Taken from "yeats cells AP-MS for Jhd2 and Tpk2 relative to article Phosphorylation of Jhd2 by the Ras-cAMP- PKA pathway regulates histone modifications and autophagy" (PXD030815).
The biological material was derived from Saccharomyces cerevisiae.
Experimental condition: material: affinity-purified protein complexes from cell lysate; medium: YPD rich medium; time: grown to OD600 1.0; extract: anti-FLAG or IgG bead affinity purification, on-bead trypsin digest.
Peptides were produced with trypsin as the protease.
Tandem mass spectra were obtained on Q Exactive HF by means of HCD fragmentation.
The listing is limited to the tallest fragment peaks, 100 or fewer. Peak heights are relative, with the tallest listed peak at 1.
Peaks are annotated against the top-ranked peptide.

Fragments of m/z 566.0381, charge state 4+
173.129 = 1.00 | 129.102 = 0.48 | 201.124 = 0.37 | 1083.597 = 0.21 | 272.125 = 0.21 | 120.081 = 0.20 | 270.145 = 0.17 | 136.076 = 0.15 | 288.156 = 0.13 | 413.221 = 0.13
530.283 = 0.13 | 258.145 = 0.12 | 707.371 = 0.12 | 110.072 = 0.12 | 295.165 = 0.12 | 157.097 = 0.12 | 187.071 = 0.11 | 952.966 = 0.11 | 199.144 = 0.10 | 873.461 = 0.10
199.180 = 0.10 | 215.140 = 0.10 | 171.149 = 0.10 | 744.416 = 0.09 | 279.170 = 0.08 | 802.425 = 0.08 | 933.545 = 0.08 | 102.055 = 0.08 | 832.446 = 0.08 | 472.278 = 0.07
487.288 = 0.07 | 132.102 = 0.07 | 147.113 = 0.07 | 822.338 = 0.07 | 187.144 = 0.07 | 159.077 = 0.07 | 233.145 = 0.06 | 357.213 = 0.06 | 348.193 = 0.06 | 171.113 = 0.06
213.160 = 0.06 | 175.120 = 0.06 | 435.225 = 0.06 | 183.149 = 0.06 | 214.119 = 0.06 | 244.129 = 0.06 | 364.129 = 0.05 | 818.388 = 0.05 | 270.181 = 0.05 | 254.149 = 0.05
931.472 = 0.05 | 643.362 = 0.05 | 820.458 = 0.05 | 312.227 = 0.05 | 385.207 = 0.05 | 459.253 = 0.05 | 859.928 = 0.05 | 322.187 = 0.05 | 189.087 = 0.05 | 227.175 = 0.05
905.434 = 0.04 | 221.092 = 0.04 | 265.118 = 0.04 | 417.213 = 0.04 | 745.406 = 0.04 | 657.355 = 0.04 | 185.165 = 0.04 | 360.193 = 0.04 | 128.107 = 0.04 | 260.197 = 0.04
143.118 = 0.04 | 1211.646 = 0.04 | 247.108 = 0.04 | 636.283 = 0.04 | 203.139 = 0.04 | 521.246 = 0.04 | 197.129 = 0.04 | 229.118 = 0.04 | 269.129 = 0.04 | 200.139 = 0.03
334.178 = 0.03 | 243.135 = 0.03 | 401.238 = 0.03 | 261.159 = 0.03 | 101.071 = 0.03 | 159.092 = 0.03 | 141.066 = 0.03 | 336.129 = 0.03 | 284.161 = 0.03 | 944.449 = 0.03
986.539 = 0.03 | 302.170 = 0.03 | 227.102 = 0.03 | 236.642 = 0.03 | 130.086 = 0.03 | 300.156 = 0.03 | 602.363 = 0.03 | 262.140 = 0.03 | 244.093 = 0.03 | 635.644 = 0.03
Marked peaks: 175.120: y1 +R, 322.187: y2 +F, 459.253: y3 +H, 530.283: y4 +A, 643.362: y5 +L, 744.416: y6 +T, 873.461: y7 +E, 986.539: y8 +I, 1083.597: y9 +P, 1211.646: y10 +Q, 802.425: y14^2, 859.928: y15^2 +D, 952.966: y17^2 +GE, 635.644: y17^3, 201.124: b2 +SI, 258.145: b3 +G, 357.213: b4 +V, 944.449: y17-NH3^2, 173.129: a2, 214.119: internal GVG, 270.181: internal IGV, 101.071: immonium Q, 102.055: immonium E, 110.072: immonium H, 120.081: immonium F
Best match: SIGVGEDGPTHQPIETLAHFR
Reliability: near certain
Theoretical neutral mass: 2260.1236 Da; Bonds covered: 15 of 20; Protein match: Transketolase 1 (TKL1, P23254); Organism: Saccharomyces cerevisiae; Neutral mass: 2260.123 Da; Termini: one end was not made by the enzyme